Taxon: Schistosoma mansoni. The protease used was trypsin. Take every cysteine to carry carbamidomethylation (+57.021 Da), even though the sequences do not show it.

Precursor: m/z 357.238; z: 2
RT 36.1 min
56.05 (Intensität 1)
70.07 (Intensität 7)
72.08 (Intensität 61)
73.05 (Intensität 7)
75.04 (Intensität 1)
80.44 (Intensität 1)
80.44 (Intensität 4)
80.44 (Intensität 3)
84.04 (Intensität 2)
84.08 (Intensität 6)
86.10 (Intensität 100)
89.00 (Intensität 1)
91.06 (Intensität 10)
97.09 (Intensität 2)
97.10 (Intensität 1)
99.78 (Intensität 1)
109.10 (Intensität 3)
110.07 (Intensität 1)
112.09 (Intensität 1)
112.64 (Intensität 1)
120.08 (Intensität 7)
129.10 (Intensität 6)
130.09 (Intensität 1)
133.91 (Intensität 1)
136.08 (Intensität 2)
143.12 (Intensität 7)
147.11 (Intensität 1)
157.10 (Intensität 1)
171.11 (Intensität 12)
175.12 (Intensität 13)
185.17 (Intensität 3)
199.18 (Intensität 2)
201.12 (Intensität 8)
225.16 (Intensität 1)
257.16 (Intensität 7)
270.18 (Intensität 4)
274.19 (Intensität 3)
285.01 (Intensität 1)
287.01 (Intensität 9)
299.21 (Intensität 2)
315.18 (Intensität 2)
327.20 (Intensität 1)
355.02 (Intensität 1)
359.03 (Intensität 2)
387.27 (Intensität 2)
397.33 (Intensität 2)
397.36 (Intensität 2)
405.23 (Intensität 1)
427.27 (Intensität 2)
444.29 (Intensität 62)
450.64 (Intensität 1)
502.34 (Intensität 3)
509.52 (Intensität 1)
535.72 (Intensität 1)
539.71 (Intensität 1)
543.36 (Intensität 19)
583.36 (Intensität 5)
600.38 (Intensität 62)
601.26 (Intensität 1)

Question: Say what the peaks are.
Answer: 86.10: imm L/I; 600.38: y(6); 444.29: y(4); 72.08: imm V; 543.36: y(5); 175.12: y(1); 171.11: b(2); 257.16: y(2)-NH3; 143.12: a(2); 129.10: GV-CO internal; 583.36: y(6)-NH3; 270.18: b(3); 274.19: y(2); 387.27: y(3); 299.21: a(4); 427.27: y(4)-NH3; 327.20: b(4); 112.09: imm R-NH3; 157.10: GV internal

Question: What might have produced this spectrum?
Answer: LGVGIVR
Confidence in the match: 99%